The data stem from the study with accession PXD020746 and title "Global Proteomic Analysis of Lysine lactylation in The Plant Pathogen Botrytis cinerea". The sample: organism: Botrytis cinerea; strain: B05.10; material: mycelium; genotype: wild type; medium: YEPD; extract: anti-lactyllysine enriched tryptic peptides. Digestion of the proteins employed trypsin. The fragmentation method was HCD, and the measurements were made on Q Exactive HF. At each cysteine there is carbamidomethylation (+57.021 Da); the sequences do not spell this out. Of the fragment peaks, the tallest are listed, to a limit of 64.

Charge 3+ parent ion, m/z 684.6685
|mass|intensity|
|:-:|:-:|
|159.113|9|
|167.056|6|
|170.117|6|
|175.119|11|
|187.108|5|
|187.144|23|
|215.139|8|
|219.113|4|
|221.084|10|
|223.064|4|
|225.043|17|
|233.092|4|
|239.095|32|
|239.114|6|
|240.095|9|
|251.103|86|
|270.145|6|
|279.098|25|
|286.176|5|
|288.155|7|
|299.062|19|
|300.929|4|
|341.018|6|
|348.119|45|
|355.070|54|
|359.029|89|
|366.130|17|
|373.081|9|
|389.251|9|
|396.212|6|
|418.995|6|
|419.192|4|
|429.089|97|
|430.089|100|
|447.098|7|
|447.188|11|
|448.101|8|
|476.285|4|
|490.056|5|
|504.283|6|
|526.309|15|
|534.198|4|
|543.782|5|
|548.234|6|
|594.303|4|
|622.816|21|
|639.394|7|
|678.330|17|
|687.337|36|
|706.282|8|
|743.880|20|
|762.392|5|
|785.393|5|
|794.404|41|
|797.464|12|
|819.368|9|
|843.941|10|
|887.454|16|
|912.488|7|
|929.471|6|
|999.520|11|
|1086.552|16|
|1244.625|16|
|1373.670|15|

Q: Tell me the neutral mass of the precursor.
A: 2050.984 Da, the result of (m/z minus 1.00728) times 3.

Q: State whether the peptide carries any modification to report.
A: Yes (hydroxyisobutyrylation on K17).

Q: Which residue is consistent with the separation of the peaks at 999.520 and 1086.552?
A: They sit 87.032 apart, and that matches serine (S) (residue mass 87.032).

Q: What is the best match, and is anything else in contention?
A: DYSVTIEGTSSDSALHK[+86.0368]R
ID confidence: 90%

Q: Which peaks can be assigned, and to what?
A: a(2) (251.103), b(3)-H2O (348.119), y(14)^2+ (794.404), y(12)^2+ (687.337), b(2) (279.098), int(TI-CO) (187.144), y(11)^2+ (622.816), y(13)^2+ (743.880), b(3) (366.130), y(12)-H2O^2+ (678.330), y(9) (1086.552), y(16)^2+ (887.454), y(11) (1244.625), y(3) (526.309), y(12) (1373.670), y(6) (797.464), b(4)-H2O (447.188), y(1) (175.119), y(8) (999.520), y(15)^2+ (843.941), int(SV-CO) (159.113), y(2) (389.251), int(TI) (215.139), int(SVT) (288.155), y(4) (639.394), y(7) (912.488), int(SVT-H2O) (270.145), b(5)-H2O (548.234), y(14)-H2O^2+ (785.393), int(SV) (187.108), y(9)^2+ (543.782), y(10)^2+ (594.303)

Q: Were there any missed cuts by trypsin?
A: None were missed.

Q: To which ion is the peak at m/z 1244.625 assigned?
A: The peak at m/z 1244.625 belongs to y(11), i.e. the last 11 residues (GTSSDSALHKR), charge 1+.